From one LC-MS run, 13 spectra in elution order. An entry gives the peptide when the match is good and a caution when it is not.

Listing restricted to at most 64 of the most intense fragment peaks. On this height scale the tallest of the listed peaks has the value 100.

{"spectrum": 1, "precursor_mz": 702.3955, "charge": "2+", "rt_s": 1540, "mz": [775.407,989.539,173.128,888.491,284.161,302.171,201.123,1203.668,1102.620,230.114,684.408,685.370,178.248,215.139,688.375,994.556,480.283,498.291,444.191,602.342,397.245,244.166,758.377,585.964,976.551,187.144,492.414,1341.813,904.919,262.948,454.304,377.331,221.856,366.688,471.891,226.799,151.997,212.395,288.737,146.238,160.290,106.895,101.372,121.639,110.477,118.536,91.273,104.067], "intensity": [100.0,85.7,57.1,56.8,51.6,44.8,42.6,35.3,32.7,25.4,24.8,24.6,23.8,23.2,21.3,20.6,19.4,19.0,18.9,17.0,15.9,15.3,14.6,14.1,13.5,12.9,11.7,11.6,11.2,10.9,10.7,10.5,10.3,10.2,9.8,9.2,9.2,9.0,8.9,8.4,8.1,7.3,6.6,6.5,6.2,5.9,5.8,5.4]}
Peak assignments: 688.375 = y6 | 775.407 = y7 +S | 888.491 = y8 +I | 989.539 = y9 +T | 1102.620 = y10 +L | 1203.668 = y11 +T | 602.342 = y11^2 | 201.123 = b2 +SI | 302.171 = b3 +T | 758.377 = y7-17 | 284.161 = b3-18 | 397.245 = b4-18 | 498.291 = b5-18 | 173.128 = a2 | 187.144 = internal IT-28 | 215.139 = internal IT
Likeliest peptide: SITLTISNAGK(+57.02)NK (0.65)
Precursor neutral mass: 1402.776 Da

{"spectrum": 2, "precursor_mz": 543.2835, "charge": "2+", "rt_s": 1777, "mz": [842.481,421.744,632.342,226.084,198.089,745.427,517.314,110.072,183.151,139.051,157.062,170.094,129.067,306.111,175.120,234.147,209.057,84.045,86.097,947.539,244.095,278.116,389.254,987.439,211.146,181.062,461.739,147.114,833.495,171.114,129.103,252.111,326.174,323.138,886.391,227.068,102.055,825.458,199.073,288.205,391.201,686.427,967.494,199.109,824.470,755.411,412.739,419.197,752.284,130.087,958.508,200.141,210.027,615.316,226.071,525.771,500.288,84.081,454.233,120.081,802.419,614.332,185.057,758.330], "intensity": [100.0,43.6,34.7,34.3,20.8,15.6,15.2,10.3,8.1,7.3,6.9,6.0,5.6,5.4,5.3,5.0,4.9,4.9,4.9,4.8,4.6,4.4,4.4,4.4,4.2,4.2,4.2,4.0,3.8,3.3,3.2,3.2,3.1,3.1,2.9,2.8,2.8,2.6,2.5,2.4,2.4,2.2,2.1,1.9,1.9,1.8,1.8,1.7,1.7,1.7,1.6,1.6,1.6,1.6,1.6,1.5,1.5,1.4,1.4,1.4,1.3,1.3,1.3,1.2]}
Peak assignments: 175.120 = y1 +R | 288.205 = y2 +L | 389.254 = y3 +T | 517.314 = y4 +Q | 632.342 = y5 +D | 745.427 = y6 +L | 842.481 = y7 +P | 421.744 = y7^2 | 244.095 = b2 +(+42.01)-SN | 454.233 = b4 +PL | 500.288 = y4-17 | 614.332 = y5-18 | 615.316 = y5-17 | 824.470 = y7-18 | 825.458 = y7-17 | 412.739 = y7-18^2 | 226.084 = b2-18 | 227.068 = b2-17 | 323.138 = b3-18 | 102.055 = a1 | 183.151 = internal PL-28 | 211.146 = internal PL | 326.174 = internal PLD | 84.045 = immonium Q-17 | 86.097 = immonium L/I
Likeliest peptide: (+42.01)-SNPLDQTLR (0.85)
Mass error: +1.1 ppm
Precursor neutral mass: 1084.552 Da

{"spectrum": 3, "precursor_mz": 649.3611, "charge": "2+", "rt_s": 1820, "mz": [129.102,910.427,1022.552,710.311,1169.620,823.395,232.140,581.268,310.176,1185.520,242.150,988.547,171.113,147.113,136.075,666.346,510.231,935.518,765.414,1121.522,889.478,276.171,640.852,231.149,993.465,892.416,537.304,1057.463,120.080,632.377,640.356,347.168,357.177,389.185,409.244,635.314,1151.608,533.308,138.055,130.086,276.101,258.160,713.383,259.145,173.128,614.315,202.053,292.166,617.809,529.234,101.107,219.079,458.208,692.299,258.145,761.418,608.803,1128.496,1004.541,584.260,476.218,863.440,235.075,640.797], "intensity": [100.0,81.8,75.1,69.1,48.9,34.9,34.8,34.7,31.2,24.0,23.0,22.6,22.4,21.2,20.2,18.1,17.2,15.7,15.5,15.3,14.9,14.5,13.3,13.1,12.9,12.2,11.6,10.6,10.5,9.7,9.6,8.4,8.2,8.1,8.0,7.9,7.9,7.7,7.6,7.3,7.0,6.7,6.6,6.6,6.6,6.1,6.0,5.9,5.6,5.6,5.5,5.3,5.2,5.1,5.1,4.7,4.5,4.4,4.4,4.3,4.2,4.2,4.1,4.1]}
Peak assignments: 147.113 = y1 +K | 310.176 = y2 +Y | 409.244 = y3 +V | 537.304 = y4 +Q | 666.346 = y5 +E | 765.414 = y6 +V | 935.518 = y8 +GL | 1022.552 = y9 +S | 1169.620 = y10 +F | 276.171 = b2 +KF | 533.308 = b5 +SGL | 632.377 = b6 +V | 761.418 = b7 +E | 889.478 = b8 +Q | 988.547 = b9 +V | 1151.608 = b10 +Y | 129.102 = y1-18 | 130.086 = y1-17 | 292.166 = y2-18 | 1004.541 = y9-18 | 258.160 = b2-18 | 259.145 = b2-17 | 101.107 = a1 | 640.356 = parent-18^2 | 640.852 = parent-17^2 | 258.145 = internal SGL | 357.177 = internal VEQ | 120.080 = immonium F | 136.075 = immonium Y
Likeliest peptide: KFSGLVEQVYK (0.99)
Mass error: -0.1 ppm
Precursor neutral mass: 1296.708 Da
Termini: one end was not made by the enzyme

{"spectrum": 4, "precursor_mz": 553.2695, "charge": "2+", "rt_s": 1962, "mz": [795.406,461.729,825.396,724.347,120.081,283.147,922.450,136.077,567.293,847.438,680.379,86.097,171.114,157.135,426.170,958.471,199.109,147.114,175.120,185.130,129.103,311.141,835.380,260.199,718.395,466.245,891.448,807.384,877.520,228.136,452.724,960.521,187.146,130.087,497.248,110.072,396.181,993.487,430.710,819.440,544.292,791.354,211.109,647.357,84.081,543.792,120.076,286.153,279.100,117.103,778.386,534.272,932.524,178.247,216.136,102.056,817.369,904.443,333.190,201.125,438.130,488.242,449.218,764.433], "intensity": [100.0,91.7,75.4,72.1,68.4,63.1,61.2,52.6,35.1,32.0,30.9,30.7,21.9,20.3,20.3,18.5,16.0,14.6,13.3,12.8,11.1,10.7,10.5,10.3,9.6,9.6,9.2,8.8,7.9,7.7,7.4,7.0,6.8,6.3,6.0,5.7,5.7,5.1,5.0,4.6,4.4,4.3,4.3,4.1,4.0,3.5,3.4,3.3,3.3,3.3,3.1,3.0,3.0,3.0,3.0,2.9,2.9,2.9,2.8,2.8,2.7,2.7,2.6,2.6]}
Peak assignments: 175.120 = y1 +R | 466.245 = y3 +YQ | 567.293 = y4 +T | 680.379 = y5 +I | 795.406 = y6 +D | 958.471 = y7 +Y | 311.141 = b2 +FY | 426.170 = b3 +D | 286.153 = y2-17 | 449.218 = y3-17 | 778.386 = y6-17 | 283.147 = a2 | 279.100 = internal YD | 86.097 = immonium L/I | 120.081 = immonium F | 136.077 = immonium Y
Likeliest peptide: FYDITYQR (0.99)
Mass error: +0.4 ppm
Precursor neutral mass: 1104.524 Da
Termini: one end was not made by the enzyme

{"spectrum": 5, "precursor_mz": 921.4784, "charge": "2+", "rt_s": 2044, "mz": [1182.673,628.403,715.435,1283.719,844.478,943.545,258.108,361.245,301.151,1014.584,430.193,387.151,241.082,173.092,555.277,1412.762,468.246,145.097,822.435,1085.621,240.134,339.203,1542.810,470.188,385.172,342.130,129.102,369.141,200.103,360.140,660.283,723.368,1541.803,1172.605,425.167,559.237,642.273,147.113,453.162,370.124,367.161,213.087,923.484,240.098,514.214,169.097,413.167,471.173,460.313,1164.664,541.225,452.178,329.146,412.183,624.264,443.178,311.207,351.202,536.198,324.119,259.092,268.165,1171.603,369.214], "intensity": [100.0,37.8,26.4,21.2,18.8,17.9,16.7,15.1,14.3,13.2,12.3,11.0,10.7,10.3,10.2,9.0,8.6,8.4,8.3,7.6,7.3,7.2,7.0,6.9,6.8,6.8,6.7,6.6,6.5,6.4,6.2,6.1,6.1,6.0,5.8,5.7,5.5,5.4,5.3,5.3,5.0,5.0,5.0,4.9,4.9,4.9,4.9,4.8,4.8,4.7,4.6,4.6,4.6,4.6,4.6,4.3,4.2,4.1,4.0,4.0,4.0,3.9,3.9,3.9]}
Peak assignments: none
Likeliest peptide: no reliable match
Precursor neutral mass: 1840.942 Da

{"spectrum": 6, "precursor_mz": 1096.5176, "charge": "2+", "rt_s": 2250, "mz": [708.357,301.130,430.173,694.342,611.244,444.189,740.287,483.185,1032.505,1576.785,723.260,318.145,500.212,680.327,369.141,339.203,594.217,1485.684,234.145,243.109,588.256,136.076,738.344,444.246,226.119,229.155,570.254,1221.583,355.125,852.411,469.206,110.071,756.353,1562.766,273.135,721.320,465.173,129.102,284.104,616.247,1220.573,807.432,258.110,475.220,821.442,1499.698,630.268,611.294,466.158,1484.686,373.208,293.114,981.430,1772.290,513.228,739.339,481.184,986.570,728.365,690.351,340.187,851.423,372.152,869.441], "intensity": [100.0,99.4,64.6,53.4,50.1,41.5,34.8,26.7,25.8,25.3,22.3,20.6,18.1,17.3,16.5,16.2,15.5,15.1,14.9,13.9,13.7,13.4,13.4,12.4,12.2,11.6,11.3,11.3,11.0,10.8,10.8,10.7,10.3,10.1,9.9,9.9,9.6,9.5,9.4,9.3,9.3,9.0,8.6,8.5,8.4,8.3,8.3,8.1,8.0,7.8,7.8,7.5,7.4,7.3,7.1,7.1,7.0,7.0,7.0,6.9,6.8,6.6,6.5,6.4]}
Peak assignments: 234.145 = y2 +SK | 694.342 = y6 | 807.432 = y7 +I | 1576.785 = y14 | 301.130 = b2 +YH | 430.173 = b3 +E | 616.247 = b4 +W | 129.102 = y1-18 | 273.135 = a2 | 588.256 = a4 | 318.145 = internal PGY | 372.152 = internal QNE | 469.206 = internal PQNE | 570.254 = internal PQNET | 110.071 = immonium H | 136.076 = immonium Y
Likeliest peptide: YHEWPQNETSLIPGYE(+14.02)SK (0.35)
Precursor neutral mass: 2191.021 Da

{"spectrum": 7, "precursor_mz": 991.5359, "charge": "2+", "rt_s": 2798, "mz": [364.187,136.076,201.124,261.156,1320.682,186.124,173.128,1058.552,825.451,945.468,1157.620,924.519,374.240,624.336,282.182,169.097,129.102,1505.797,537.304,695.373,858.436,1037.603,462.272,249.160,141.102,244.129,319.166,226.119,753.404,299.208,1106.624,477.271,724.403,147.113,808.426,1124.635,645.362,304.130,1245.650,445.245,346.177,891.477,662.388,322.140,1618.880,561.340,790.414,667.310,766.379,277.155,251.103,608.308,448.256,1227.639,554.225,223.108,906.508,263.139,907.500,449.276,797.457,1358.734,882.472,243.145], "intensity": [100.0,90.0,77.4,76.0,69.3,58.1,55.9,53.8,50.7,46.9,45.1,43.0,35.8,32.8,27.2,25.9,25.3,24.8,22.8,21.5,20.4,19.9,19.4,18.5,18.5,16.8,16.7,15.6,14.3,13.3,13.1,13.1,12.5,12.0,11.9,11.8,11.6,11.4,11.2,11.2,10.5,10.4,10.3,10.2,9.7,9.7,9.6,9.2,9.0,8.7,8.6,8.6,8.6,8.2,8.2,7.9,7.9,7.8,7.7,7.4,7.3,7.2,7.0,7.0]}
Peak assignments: 147.113 = y1 +K | 261.156 = y2 +N | 374.240 = y3 +I | 537.304 = y4 +Y | 624.336 = y5 +S | 695.373 = y6 +A | 858.436 = y7 +Y | 945.468 = y8 +S | 1058.552 = y9 +L | 1157.620 = y10 +V | 1320.682 = y11 +Y | 1505.797 = y12 +K(+57.02) | 753.404 = y12^2 | 1618.880 = y13 +L | 891.477 = y14^2 +Y | 201.124 = b2 +TV | 364.187 = b3 +Y | 477.271 = b4 +L | 662.388 = b5 +K(+57.02) | 825.451 = b6 +Y | 924.519 = b7 +V | 1037.603 = b8 +L | 1124.635 = b9 +S | 1358.734 = b11 +YA | 129.102 = y1-18 | 243.145 = y2-18 | 244.129 = y2-17 | 882.472 = y14-18^2 | 346.177 = b3-18 | 645.362 = b5-17 | 808.426 = b6-17 | 906.508 = b7-18 | 907.500 = b7-17 | 1106.624 = b9-18 | 173.128 = a2 | 449.276 = a4 | 797.457 = a6 | 223.108 = internal SY-28 | 249.160 = internal YL-28 | 251.103 = internal SY | 263.139 = internal VY | 277.155 = internal YL | 299.208 = internal LK(+57.02) | 304.130 = internal SYA-18 | 322.140 = internal SYA | 448.256 = internal K(+57.02)YV | 462.272 = internal YLK(+57.02) | 561.340 = internal VYLK(+57.02) | 136.076 = immonium Y
Likeliest peptide: TVYLK(+57.02)YVLSYASYINK (0.90)
Mass error: +0.6 ppm
Precursor neutral mass: 1981.057 Da

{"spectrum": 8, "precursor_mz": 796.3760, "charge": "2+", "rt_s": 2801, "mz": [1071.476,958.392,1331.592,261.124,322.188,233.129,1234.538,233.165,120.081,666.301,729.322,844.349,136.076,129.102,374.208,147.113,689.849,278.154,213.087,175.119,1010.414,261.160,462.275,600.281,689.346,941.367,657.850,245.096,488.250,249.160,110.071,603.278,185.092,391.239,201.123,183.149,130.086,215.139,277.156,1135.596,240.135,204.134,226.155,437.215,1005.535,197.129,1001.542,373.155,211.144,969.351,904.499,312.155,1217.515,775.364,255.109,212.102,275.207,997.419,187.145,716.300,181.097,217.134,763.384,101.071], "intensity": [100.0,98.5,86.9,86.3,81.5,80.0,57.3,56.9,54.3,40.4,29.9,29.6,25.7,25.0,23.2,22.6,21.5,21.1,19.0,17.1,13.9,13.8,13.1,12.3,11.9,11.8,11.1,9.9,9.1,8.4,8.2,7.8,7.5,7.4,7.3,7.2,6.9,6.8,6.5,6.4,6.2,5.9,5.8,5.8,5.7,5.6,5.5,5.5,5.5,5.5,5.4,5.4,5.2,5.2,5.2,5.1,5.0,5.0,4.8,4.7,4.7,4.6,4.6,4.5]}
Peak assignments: 175.119 = y1 +R | 322.188 = y2 +F | 437.215 = y3 +D | 600.281 = y4 +Y | 729.322 = y5 +E | 844.349 = y6 +N(+0.98) | 958.392 = y7 +N | 1071.476 = y8 +I | 1234.538 = y9 +Y | 1331.592 = y10 +P | 666.301 = y10^2 | 261.160 = b2 +FL | 941.367 = y7-17 | 1217.515 = y9-17 | 233.165 = a2 | 183.149 = internal LP-28 | 211.144 = internal LP | 233.129 = internal PY-28 | 249.160 = internal YI-28 | 261.124 = internal PY | 277.156 = internal YI | 374.208 = internal LPY | 488.250 = internal PYIN | 603.278 = internal PYINN(+0.98) | 120.081 = immonium F | 136.076 = immonium Y
Likeliest peptide: FLPYINN(+0.98)EYDFR (0.99)
Mass error: +1.2 ppm
Precursor neutral mass: 1590.737 Da

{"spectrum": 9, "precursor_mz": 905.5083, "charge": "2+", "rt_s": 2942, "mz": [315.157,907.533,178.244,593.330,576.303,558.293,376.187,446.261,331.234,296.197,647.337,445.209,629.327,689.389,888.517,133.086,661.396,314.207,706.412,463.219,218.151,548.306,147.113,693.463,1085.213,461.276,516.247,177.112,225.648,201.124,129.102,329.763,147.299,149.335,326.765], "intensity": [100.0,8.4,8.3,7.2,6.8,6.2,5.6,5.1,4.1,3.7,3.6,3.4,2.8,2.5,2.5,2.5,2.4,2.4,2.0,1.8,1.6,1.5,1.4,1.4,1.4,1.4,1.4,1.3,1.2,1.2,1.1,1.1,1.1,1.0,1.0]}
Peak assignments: 147.113 = y1 +K | 218.151 = y2 +A | 331.234 = y3 +I | 446.261 = y4 +D | 593.330 = y5 +F | 706.412 = y6 +I | 129.102 = y1-18 | 201.124 = y2-17 | 314.207 = y3-17 | 576.303 = y5-17 | 689.389 = y6-17
Likeliest peptide: MLAVQN(+0.98)GKLFIFDIAK selected as M+1 (0.65) or MLAVQNGKLFIFDIAK selected as M+2 (0.15) or MLAVQ(+0.98)NGKLFIFDIAK selected as M+1 (0.05)
Precursor neutral mass: 1809.002 Da (M+1 peak)

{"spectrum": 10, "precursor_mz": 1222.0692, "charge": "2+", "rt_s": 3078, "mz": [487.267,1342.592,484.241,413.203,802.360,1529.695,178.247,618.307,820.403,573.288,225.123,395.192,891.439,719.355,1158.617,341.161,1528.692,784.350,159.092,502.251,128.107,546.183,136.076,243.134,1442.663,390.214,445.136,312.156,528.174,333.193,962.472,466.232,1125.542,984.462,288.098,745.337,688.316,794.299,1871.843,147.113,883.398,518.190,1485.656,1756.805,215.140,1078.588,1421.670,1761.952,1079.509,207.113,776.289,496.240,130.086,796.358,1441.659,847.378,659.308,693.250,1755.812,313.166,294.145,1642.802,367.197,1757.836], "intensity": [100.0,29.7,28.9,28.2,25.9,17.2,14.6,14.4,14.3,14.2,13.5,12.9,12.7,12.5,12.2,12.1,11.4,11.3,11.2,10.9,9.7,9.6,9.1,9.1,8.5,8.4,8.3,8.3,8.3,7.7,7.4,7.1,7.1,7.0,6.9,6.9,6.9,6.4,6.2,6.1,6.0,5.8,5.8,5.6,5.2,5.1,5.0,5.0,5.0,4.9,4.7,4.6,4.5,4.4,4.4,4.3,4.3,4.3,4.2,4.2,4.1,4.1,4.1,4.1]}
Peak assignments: 147.113 = y1 +K | 333.193 = y2 +W | 390.214 = y3 +G | 487.267 = y4 +P | 618.307 = y5 +M | 719.355 = y6 +T | 820.403 = y7 +T | 891.439 = y8 +A | 962.472 = y9 +A | 1125.542 = y10 +Y | 1342.592 = y12 +GC(+57.02) | 1441.659 = y13 +V | 1528.692 = y14 +S | 1755.812 = y17 +GGL | 243.134 = b2 +(+27.99)-IT | 502.251 = b5 +STA | 573.288 = b6 +A | 688.316 = b7 +D | 745.337 = b8 +G | 802.360 = b9 +G | 130.086 = y1-17 | 225.123 = b2-18 | 312.156 = b3-18 | 413.203 = b4-18 | 484.241 = b5-18 | 784.350 = b9-18 | 984.462 = b11-18 | 215.140 = a2 | 341.161 = internal PGW | 136.076 = immonium Y | 159.092 = immonium W | 1529.695 = y14 13C | 1756.805 = y17 13C
Likeliest peptide: (+27.99)-ITSTAADGGLSVGC(+57.02)YAATTMPGWK (0.85)
Mass error: +1.8 ppm
Precursor neutral mass: 2442.124 Da

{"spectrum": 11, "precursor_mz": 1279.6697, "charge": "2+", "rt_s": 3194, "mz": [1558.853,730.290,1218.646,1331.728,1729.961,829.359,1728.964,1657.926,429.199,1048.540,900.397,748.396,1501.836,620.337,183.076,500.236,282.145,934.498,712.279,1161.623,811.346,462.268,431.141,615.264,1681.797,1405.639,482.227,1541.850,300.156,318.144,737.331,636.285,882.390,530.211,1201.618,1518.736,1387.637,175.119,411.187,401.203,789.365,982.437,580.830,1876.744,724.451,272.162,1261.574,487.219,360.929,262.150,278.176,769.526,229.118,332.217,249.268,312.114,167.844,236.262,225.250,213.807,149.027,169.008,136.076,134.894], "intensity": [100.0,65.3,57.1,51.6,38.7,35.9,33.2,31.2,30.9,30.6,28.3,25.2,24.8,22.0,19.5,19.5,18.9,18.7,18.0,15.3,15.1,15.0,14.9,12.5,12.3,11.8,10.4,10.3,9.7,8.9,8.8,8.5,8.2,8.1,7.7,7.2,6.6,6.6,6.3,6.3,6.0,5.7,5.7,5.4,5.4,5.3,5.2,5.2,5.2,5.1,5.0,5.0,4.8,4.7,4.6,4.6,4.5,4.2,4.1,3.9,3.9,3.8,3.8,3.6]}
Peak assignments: 175.119 = y1 +R | 262.150 = y2 +S | 462.268 = y4 +SI | 620.337 = y6 +GT | 748.396 = y7 +Q | 934.498 = y9 +SV | 1048.540 = y10 +N | 1161.623 = y11 +L | 1218.646 = y12 +G | 1331.728 = y13 +L | 1501.836 = y15 +GI | 1558.853 = y16 +G | 1657.926 = y17 +V | 1728.964 = y18 +A | 1201.618 = y12-17 | 229.118 = internal VE | 282.145 = internal VEA-18 | 300.156 = internal VEA | 429.199 = internal VEAE | 1729.961 = y18 13C
Likeliest peptide: VSVEAEDVAVGGILGLNSVQGTSISR selected as M+1 (0.90)
Precursor neutral mass: 2557.325 Da (M+1 peak)

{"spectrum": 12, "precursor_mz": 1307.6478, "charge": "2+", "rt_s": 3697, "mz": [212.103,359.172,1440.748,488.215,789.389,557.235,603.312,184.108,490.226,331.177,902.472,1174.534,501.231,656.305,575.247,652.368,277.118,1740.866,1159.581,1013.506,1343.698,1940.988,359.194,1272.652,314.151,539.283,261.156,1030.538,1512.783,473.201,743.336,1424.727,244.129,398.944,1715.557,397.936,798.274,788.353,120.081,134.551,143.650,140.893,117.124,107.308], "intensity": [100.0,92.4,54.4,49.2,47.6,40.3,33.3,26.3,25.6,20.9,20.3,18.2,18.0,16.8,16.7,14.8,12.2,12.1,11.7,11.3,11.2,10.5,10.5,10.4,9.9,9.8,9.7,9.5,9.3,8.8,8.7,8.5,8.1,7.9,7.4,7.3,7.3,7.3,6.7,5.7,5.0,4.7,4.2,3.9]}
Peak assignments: 261.156 = y2 +NK | 490.226 = y4 +ND | 603.312 = y5 +L | 789.389 = y6 +W | 902.472 = y7 +L | 1030.538 = y8 +Q | 1159.581 = y9 +E | 1272.652 = y10 +L | 1343.698 = y11 +A | 1440.748 = y12 +P | 1740.866 = y15 +DNA | 1940.988 = y17 +SL | 212.103 = b2 +(+26.02)-NA | 359.172 = b3 +F | 488.215 = b4 +E | 575.247 = b5 +S | 1174.534 = b11 | 244.129 = y2-17 | 473.201 = y4-17 | 1013.506 = y8-17 | 557.235 = b5-18 | 656.305 = b6-18 | 743.336 = b7-18 | 184.108 = a2 | 331.177 = a3 | 277.118 = internal FE | 539.283 = internal PALEQ | 652.368 = internal PALEQL | 120.081 = immonium F
Likeliest peptide: (+26.02)-NAFESVSLDNAPALEQLWLNDNK (0.90)
Mass error: +3.8 ppm
Precursor neutral mass: 2613.281 Da

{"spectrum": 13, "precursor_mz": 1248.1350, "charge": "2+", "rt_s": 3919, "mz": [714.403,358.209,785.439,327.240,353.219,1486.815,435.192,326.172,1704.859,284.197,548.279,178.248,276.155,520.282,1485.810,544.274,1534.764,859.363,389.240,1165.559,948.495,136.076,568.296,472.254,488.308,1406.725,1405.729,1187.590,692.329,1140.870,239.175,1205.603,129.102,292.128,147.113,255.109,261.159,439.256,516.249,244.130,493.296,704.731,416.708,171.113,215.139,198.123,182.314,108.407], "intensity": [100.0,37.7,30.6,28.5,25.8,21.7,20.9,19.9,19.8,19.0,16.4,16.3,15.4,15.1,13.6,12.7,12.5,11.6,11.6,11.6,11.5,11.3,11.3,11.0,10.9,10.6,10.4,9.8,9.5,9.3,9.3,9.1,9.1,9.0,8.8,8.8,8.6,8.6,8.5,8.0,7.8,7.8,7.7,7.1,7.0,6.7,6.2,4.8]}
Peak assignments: 147.113 = y1 +K | 276.155 = y2 +E | 389.240 = y3 +I | 488.308 = y4 +V | 714.403 = y6 +PE | 785.439 = y7 +A | 1205.603 = y10 +EQY | 1405.729 = y12 +SL | 1534.764 = y13 +E | 1704.859 = y15 +GI | 171.113 = b2 +VA | 284.197 = b3 +L | 435.192 = b4 +C(+47.98) | 548.279 = b5 +L | 692.329 = b7 +SG | 129.102 = y1-18 | 1187.590 = y10-18 | 520.282 = a5 | 244.130 = internal SGV | 292.128 = internal QY | 326.172 = internal PEV | 439.256 = internal PEVI | 568.296 = internal PEVIE | 136.076 = immonium Y | 1406.725 = y12 13C
Likeliest peptide: VALC(+47.98)LSGVGIESLEQYAPEVIEK (0.90)
Mass error: +1.7 ppm
Precursor neutral mass: 2494.255 Da

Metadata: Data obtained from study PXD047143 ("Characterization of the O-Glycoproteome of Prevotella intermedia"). Sample: Prevotella intermedia ATCC 25611 = DSM 20706. Conditions of this sample: strain: ATCC 25611. Digestion protease: trypsin. Run on Orbitrap Fusion Lumos.